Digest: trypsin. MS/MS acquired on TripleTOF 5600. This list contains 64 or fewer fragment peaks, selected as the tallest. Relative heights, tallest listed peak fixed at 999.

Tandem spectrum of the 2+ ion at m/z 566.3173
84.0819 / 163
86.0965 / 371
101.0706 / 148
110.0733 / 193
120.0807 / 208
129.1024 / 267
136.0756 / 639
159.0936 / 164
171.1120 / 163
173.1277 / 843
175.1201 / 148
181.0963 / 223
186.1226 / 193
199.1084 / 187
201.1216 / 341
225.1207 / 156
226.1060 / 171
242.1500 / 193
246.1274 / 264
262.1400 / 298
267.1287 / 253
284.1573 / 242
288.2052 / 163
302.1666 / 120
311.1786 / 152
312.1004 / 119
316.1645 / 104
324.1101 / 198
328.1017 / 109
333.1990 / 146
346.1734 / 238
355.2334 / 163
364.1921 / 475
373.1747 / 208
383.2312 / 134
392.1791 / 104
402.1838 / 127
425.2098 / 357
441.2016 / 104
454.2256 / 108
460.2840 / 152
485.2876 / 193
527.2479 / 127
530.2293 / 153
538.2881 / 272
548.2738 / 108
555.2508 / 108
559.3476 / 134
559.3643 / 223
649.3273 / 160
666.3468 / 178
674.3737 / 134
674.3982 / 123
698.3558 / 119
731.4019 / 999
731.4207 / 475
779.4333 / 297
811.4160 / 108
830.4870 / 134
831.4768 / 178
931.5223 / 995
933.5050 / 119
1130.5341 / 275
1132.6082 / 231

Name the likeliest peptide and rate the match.
TVTVGDVTAIR [0.99]

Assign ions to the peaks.
y1 +R (175.1201); y2 +I (288.2052); y4 +TA (460.2840); y5 +V (559.3643); y6 +D (674.3737); y7 +G (731.4019); y8 +V (830.4870); y9 +T (931.5223); b2 +TV (201.1216); b3 +T (302.1666); b3-H2O (284.1573); b4-H2O (383.2312); a2 (173.1277); immonium L/I (86.0965)